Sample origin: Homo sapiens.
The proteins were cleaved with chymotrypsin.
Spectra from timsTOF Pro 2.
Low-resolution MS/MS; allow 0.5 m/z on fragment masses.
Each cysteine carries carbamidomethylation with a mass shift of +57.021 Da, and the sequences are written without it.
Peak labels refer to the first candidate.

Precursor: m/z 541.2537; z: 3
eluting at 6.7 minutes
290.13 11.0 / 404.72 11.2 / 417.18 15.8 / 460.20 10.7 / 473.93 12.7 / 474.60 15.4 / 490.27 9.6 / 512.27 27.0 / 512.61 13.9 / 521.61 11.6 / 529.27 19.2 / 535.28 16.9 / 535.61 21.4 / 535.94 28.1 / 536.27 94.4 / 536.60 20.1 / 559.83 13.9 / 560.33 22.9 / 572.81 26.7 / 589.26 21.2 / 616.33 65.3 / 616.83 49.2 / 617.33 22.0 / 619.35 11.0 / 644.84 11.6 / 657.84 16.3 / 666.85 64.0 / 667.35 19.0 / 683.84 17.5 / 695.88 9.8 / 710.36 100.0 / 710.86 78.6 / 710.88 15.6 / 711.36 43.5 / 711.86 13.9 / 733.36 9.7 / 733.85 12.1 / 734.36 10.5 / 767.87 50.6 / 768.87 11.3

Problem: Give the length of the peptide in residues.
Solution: Residues: 15.

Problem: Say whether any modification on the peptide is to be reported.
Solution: No, nothing to report.

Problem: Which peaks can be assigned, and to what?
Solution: 290.13 b3, 417.18 y3, 460.20 b5-18, 572.81 y10(2+), 589.26 y5, 616.33 y11(2+), 666.85 y12(2+), 710.36 y13(2+), 733.85 b14(2+), 767.87 y14(2+)

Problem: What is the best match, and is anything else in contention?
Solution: SDSTSAVKEKTATCH (99%)

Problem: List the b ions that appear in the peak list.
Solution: b3 and b14.

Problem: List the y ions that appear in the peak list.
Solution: y3, y5, y10, y11, y12, y13 and y14.

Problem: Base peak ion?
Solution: m/z 710.36 is y13(2+): the last 13 residues (STSAVKEKTATCH), charge 2+.

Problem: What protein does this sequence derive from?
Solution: Microtubule-associated protein 1B (MAP1B, P46821), residues 1801 to 1815.